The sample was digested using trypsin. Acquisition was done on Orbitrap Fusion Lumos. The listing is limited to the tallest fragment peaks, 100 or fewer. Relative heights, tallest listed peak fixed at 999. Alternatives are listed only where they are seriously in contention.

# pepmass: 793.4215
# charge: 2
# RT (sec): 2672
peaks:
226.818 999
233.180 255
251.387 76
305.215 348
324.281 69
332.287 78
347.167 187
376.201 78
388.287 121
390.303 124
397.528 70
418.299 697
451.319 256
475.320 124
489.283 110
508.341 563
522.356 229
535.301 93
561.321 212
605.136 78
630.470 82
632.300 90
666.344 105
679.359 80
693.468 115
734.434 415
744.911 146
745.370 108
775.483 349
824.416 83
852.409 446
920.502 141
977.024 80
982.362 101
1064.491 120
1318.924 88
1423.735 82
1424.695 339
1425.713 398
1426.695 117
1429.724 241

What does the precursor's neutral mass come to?
1584.828 Da, found by subtracting 1.00728 from the m/z and multiplying the difference by 2.

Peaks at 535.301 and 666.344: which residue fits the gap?
The gap comes to 131.043. The residue that fits is methionine (M), residue mass 131.040.

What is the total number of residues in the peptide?
It has 9 residues.

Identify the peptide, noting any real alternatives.
(+304.21)-TEMGEPDAK(+304.21) (confident, 98%)

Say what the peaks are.
whole tag (305.215), y(1) (451.319), y(2) (522.356), b(2) (535.301), b(3) (666.344), y(4) (734.434), a(5) (824.416), b(5) (852.409), y(6) (920.502), b(7) (1064.491)

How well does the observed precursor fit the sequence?
Referenced to the computed m/z of 793.4230, the error is -1.9 ppm.

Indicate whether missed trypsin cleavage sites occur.
Count: 0.

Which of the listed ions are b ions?
b2, b3, b5 and b7.

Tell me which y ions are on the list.
y1, y2, y4 and y6.